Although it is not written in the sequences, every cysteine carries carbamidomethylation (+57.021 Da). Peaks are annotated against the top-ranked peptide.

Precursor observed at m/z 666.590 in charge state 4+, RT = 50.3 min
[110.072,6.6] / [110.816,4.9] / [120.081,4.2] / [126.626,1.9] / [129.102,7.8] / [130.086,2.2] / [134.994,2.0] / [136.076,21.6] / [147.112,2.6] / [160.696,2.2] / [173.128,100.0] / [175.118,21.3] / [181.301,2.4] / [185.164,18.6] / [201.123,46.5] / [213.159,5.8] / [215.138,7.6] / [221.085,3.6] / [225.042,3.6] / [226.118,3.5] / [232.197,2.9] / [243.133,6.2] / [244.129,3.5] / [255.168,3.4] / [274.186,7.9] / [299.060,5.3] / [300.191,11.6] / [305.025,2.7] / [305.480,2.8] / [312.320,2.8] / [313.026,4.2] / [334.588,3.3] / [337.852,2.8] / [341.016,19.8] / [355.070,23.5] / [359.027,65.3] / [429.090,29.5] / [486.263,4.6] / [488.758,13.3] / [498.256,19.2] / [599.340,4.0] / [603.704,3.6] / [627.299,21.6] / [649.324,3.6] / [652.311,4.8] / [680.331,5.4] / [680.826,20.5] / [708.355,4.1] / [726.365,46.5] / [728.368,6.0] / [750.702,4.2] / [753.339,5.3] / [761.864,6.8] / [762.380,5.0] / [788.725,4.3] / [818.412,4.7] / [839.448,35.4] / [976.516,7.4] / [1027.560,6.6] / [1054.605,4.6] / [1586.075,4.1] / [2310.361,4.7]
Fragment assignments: {"imm(H)": 110.072, "imm(Y)": 136.076, "a2": 173.128, "y1": 175.118, "int. LV-CO": 185.164, "b2": 201.123, "int. LV": 213.159, "int. IE-CO": 215.138, "int. IE": 243.133, "int. DK": 244.129, "b3": 300.191, "y7++": 488.758, "y3": 498.256, "y4": 627.299, "y10++": 652.311, "y11++": 680.826, "y5-H2O": 708.355, "y5": 726.365, "y19+++": 788.725, "y6": 839.448, "y7": 976.516, "b9": 1027.560}
Suggested sequence: SLVIELDKELYGPDN(deam)HLVEWHR
Chance of being right: 0.95
Intensity explained: 60% | Source protein: SWI/SNF-related matrix-associated actin-dependent regulator of chromatin subfamily D member 2 (SMARCD2, Q92925) | Order not fixed by the main ion series: S1-L2, I4-E9, L10-Y11, P13-N15, W20-H21

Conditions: The origin of the sample is Homo sapiens. Protein cleavage by trypsin. Fragmentation mode: HCD.